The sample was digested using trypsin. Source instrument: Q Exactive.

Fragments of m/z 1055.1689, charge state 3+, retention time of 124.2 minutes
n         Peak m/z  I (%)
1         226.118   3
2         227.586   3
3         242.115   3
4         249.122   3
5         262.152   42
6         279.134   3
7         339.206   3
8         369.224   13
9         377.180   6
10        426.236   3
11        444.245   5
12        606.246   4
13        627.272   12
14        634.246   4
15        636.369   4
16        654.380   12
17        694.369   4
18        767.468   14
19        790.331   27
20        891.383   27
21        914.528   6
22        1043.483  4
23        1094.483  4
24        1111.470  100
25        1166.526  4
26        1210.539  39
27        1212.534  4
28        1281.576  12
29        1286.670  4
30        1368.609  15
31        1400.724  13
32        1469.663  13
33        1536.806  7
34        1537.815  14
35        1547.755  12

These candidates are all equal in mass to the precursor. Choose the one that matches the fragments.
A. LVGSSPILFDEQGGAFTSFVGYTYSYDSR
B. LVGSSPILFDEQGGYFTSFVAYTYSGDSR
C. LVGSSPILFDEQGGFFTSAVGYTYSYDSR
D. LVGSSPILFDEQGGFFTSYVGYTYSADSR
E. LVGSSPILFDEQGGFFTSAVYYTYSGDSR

C, namely LVGSSPILFDEQGGFFTSAVGYTYSYDSR.

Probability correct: 0.99
Fragment annotation: {"FT internal": 249.122, "y2": 262.152, "b4-H2O": 339.206, "y3": 377.180, "b5-H2O": 426.236, "b5": 444.245, "y5": 627.272, "b7-H2O": 636.369, "b7": 654.380, "b8": 767.468, "y6": 790.331, "y7": 891.383, "b9": 914.528, "y9": 1111.470, "y10": 1210.539, "y11": 1281.576, "b12": 1286.670, "y12": 1368.609, "b14": 1400.724, "y13": 1469.663, "b15": 1547.755}